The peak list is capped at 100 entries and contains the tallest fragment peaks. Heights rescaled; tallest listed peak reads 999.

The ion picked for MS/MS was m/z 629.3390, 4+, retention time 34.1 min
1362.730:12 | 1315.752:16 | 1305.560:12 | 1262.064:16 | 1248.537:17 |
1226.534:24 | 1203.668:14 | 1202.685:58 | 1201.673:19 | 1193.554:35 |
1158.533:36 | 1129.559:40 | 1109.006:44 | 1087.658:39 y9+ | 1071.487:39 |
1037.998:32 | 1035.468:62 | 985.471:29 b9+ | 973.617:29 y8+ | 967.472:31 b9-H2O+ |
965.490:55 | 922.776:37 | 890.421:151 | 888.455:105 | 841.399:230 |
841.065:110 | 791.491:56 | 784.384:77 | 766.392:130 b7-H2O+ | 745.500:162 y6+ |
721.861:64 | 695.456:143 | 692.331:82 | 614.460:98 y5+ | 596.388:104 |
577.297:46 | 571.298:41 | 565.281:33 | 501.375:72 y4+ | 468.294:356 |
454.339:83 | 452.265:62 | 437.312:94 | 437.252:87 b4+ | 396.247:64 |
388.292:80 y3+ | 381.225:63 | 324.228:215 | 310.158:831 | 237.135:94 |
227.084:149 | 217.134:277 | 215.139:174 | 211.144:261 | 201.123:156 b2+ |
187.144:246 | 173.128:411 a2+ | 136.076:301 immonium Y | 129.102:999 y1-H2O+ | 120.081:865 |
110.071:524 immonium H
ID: SIVHPSYNSNTLNNDIMLIKLK, 0.99
Modifications: none | Molecular formula: C111H184N30O34S | Monoisotopic mass: 2513.3312 Da | Mass error: -1.7 ppm | Cleavages seen: 9 of 21 | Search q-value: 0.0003 | From protein: Serine protease 1 (PRSS1, P00760) | Residues: 93-114 | Species: Bos taurus | Precursor neutral mass: 2513.327 Da | Residues whose order the peaks leave open: S1-I2, V3-H4, P5-S9, N10-N13, D15-I16, K20-K22

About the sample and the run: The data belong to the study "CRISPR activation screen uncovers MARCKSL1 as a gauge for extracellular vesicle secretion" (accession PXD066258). The sample was prepared from Homo sapiens. Peptides were produced with trypsin as the protease. Which fragmentation method? HCD.